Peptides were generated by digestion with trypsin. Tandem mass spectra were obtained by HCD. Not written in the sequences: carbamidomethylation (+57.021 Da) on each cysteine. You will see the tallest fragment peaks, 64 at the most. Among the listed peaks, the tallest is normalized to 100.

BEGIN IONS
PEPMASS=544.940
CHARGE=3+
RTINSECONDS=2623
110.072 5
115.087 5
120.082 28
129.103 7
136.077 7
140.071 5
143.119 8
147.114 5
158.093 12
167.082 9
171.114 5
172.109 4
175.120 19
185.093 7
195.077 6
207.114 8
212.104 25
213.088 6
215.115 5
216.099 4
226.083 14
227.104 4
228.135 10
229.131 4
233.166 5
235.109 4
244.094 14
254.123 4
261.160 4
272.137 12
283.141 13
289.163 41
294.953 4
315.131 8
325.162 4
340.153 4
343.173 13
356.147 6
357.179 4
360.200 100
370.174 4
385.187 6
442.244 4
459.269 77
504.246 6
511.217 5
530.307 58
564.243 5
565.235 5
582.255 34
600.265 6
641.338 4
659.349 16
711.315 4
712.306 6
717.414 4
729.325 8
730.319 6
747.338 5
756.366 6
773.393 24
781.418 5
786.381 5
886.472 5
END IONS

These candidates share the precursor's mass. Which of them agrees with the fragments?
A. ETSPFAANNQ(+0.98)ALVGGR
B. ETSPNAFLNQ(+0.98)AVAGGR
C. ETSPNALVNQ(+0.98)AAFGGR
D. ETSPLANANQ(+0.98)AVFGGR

Candidate B. Number of matched b and y ions: 2 for A, 10 for B, 3 for C and 2 for D.

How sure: probable
Peaks accounted for:
  360.200 y4
  459.269 y5
  530.307 y6
  289.163 y3
  582.255 b6-H2O
  120.082 immonium F
  212.104 int. PN
  773.393 y8
  175.120 y1
  659.349 y7
  244.094 int. NQ(+0.98)
  343.173 y4-NH3
  283.141 int. PNA
  158.093 y1-NH3
  272.137 y3-NH3
  228.135 int. LN
  167.082 int. SP-H2O
  729.325 b7-H2O
  143.119 int. AV-CO
  315.131 int. NQ(+0.98)A
  185.093 int. SP
  600.265 b6
  504.246 int. FLNQ(+0.98)
  756.366 y8-NH3
  213.088 b2-H2O
  215.115 y2-NH3
  233.166 int. FL-CO
  171.114 int. AV
  886.472 y9
  511.217 b5-H2O
  747.338 b7
  370.174 int. SPNA
  442.244 y5-NH3
  357.179 int. LNQ(+0.98)
  261.160 int. FL
  216.099 int. NQ(+0.98)-CO